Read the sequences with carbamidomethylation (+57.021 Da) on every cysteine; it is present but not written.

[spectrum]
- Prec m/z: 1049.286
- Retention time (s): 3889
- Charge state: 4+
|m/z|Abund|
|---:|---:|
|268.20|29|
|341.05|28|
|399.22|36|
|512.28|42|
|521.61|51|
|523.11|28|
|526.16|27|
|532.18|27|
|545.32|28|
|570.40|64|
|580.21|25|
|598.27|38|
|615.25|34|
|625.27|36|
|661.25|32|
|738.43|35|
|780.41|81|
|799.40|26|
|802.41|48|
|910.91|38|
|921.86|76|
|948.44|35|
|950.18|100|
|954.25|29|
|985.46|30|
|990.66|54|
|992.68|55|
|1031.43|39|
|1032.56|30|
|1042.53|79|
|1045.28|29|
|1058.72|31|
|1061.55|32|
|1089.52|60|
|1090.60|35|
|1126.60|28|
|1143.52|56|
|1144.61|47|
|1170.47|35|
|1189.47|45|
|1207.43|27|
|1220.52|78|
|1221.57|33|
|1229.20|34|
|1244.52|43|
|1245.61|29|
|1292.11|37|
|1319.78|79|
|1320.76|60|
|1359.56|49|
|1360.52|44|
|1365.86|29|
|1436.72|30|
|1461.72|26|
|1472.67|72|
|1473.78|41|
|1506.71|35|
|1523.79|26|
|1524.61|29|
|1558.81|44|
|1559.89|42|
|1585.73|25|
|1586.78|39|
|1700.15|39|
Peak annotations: 570.40 [y5] | 799.40 [y7] | 1319.78 [y11] | 1461.72 [y13] | 1558.81 [y14] | 950.18 [y18++] | 985.46 [y19++] | 1229.20 [y23++] | 532.18 [b4] | 990.66 [b8] | 1089.52 [b9] | 545.32 [b9++] | 1220.52 [b10] | 661.25 [b11++] | 1436.72 [b12] | 1090.60 [b9 isotope] | 1221.57 [b10 isotope] | 1320.76 [y11 isotope] | 1559.89 [y14 isotope]
Matches:
  RFVESR[Deamidated]DVVMTDTSLTEEQAGPGEPAAPYFITKPVVQK [low]
Precursor neutral mass: 4193.115 Da

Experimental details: The sample material stems from Homo sapiens. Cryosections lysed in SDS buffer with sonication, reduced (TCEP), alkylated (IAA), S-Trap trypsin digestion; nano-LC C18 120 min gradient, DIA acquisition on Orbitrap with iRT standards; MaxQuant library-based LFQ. Experimental condition: material: skeletal muscle biopsy; clinical group: healthy (no neuromuscular disorder); extract: whole tissue protein lysate, tryptic digest. Enzyme used for proteolysis: trypsin. These are HCD spectra acquired on Orbitrap Fusion Lumos. Fragment m/z values are accurate only to about 0.5.